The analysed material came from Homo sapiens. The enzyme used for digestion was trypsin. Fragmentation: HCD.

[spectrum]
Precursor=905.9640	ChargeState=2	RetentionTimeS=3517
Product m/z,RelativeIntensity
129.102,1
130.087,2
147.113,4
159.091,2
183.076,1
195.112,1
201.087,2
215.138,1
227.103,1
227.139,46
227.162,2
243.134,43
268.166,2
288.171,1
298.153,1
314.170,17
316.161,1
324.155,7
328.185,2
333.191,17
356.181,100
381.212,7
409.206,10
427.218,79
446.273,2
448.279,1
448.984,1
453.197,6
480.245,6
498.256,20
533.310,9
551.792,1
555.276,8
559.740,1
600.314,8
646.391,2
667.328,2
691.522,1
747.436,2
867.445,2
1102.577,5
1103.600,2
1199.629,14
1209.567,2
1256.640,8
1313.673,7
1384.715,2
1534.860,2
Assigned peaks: 129.102 [y1-18], 130.087 [y1-17], 147.113 [y1], 159.091 [immonium W], 183.076 [int EA-18], 195.112 [int PP], 201.087 [int EA], 215.138 [int TL], 227.103 [int PE], 227.139 [b2], 243.134 [int LE], 314.170 [int LEA], 316.161 [y2-17], 324.155 [int PPE], 328.185 [a3], 333.191 [y2], 356.181 [b3], 409.206 [b4-18], 427.218 [b4], 446.273 [y3], 453.197 [int PPEE], 480.245 [b5-18], 498.256 [b5], 533.310 [y4], 551.792 [y9^2+], 555.276 [b6], 600.314 [y10^2+], 646.391 [y5], 667.328 [int PPEETL], 747.436 [y6], 1102.577 [y9], 1199.629 [y10], 1256.640 [y11], 1313.673 [y12], 1384.715 [y13]
Peptide candidates:
- (ac)-ALEAAGGPPEETLSLWK (0.99)
Modifications: acetylation on the N-terminus
Monoisotopic mass: 1809.9149 Da
Share of listed intensity explained: 94%
Bond coverage: 13 of 16
Protein match: Endonuclease V (ENDOV, Q8N8Q3)
Position in protein: 2-18